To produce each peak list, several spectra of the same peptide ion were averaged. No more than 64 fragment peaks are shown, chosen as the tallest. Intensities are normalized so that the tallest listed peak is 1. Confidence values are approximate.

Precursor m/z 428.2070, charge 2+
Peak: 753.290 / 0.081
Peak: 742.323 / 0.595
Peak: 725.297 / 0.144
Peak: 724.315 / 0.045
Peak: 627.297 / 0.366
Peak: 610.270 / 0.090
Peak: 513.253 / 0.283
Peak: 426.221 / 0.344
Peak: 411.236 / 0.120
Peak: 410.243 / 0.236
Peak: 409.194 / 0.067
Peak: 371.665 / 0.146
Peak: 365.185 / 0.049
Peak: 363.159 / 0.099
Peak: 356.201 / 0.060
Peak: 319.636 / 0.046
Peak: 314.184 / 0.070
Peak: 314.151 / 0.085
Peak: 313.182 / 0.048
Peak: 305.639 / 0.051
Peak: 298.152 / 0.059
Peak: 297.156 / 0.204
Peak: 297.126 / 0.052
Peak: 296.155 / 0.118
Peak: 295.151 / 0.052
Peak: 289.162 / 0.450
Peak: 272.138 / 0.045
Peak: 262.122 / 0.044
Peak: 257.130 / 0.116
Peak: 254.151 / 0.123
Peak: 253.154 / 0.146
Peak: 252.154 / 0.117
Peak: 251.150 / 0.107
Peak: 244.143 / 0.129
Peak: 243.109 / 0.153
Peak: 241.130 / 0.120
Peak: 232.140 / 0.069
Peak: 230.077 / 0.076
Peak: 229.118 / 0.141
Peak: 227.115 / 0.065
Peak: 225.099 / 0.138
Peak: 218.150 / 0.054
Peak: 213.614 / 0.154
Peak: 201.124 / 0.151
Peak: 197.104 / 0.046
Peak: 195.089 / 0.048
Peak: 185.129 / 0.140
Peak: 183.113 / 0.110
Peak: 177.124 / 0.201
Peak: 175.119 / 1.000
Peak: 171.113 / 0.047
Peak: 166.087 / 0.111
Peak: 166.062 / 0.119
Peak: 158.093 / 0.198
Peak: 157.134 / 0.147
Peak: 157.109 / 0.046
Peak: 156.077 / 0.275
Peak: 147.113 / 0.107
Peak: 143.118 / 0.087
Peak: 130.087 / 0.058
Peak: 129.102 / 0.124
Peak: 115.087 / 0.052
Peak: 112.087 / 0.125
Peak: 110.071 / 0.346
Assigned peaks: [(175.119, "y1"), (742.323, "y7"), (289.162, "y3"), (627.297, "y6"), (110.071, "immonium H"), (426.221, "y4"), (513.253, "y5"), (158.093, "y1-NH3"), (213.614, "y4²⁺"), (201.124, "a2"), (371.665, "y7²⁺"), (725.297, "y7-NH3"), (229.118, "b2"), (225.099, "int. SH"), (112.087, "immonium R-NH3"), (257.130, "y5²⁺"), (610.270, "y6-NH3"), (314.151, "y6²⁺"), (230.077, "int. DN"), (232.140, "y2"), (409.194, "y4-NH3"), (305.639, "y6-NH3²⁺"), (195.089, "int. HG"), (157.109, "y1-H2O"), (197.104, "int. SH-CO"), (724.315, "y7-H2O"), (272.138, "y3-NH3")]
Interpretation: IDNSHGGR (very strong, 99%)
Theoretical neutral mass: 854.3995 Da
Bond coverage: 7 of 7
Protein: Low affinity tryptophan permease (tnaB, P23173)
Residues whose order the peaks leave open: none

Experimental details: The sample derives from Escherichia coli. Fragmentation method: HCD.